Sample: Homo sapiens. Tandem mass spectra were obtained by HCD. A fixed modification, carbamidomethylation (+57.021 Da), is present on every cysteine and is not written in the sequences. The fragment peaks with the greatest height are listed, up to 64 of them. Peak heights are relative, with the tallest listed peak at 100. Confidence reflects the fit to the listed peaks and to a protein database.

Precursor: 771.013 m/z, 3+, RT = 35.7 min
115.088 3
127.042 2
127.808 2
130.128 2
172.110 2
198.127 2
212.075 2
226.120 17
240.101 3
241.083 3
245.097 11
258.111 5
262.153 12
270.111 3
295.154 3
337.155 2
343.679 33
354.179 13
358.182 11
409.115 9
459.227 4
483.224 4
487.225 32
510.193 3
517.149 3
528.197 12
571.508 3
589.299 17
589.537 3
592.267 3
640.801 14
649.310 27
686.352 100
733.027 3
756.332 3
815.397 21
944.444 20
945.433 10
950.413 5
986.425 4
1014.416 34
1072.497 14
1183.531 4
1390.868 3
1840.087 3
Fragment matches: {"262.15": "y2", "589.30": "y5", "295.15": "y5^2+", "686.35": "y6", "343.68": "y6^2+", "815.40": "y7", "944.44": "y8", "1072.50": "y9", "649.31": "y11^2+", "245.10": "b2", "358.18": "b3", "487.23": "b4", "756.33": "b7", "1014.42": "b9", "1183.53": "y10-NH3", "592.27": "y10-NH3^2+", "640.80": "y11-NH3^2+", "950.41": "b9-CH4SO", "459.23": "a4", "986.43": "a9", "198.13": "int PQ-CO", "226.12": "int PQ", "240.10": "int QE-H2O", "258.11": "int QE", "270.11": "int PGD", "354.18": "int PQQ", "483.22": "int EPQQ", "528.20": "int PGDEE"}
Peptide call: PM[Oxidation]LEPGDEEPQQEEPPTESR
ID confidence: very strong
Modifications: oxidation on M2; Share of listed intensity explained: 88%; Cleavages seen: 11 of 19; Source protein: X antigen family member 3 (XAGE3, Q8WTP9); Position in protein: 25-44; Taxon: Homo sapiens; Stretches of unproven order: P1-M2, P5-D7, P10-Q11, P16-E18, S19-R20